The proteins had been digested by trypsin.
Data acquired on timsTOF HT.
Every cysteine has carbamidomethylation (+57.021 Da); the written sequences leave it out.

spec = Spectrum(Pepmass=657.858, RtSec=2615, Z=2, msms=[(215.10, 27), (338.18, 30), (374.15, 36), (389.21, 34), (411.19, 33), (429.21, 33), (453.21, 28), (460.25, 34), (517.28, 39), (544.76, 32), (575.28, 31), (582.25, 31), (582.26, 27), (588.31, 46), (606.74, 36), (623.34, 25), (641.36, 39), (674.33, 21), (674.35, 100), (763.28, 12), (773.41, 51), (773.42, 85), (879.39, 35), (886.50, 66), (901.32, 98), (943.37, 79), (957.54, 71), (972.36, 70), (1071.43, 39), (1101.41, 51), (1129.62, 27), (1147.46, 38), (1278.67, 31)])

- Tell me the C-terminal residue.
  Lysine, i.e. K.

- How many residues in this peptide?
  The peptide is 13 residues long.

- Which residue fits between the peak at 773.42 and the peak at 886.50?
  The spacing comes out at 113.08. That corresponds to leucine or isoleucine (L/I), residue mass 113.08.

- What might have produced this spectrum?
  GQATALVVN(deam)AQNK (secure)

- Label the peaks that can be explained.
  389.21 -> y3; 460.25 -> y4; 575.28 -> y5; 674.35 -> y6; 773.42 -> y7; 886.50 -> y8; 957.54 -> y9; 1129.62 -> y11; 429.21 -> b5; 641.36 -> b7; 411.19 -> b5-H2O